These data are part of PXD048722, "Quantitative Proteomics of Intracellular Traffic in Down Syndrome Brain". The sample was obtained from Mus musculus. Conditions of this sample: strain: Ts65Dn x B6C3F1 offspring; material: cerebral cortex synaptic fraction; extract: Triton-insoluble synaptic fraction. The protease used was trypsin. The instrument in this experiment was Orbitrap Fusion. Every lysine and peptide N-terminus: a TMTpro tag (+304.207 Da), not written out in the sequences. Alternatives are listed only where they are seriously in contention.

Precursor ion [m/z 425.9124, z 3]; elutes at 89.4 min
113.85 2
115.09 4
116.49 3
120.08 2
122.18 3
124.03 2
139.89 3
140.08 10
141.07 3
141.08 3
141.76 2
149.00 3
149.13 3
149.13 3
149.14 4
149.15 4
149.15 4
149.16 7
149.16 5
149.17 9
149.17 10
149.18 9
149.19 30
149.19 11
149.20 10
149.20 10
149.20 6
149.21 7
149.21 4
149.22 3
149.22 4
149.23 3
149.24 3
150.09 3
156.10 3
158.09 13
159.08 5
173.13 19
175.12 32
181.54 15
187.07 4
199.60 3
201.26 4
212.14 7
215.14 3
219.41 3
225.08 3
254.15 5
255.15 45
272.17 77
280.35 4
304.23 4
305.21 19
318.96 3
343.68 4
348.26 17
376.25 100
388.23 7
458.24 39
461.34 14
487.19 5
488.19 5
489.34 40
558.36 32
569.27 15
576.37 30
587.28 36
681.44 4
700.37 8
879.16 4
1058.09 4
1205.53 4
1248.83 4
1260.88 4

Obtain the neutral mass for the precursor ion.
1274.715 Da, obtained as 3 × (m/z − 1.00728).

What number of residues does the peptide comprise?
Number of residues: 9.

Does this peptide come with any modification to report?
No modification to report.

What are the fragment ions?
175.12  y1+
272.17  y2+
458.24  y4+
587.28  y5+
700.37  y6+
376.25  b1+
489.34  b2+
576.37  b3+
158.09  y1-NH3+
255.15  y2-NH3+
569.27  y5-H2O+
558.36  b3-H2O+
348.26  a1+
461.34  a2+
159.08  int. EG-CO
187.07  int. EG
305.21  tag ion

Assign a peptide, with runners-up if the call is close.
AISLEGEPR
Certainty: 99%

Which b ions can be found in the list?
b1, b2 and b3.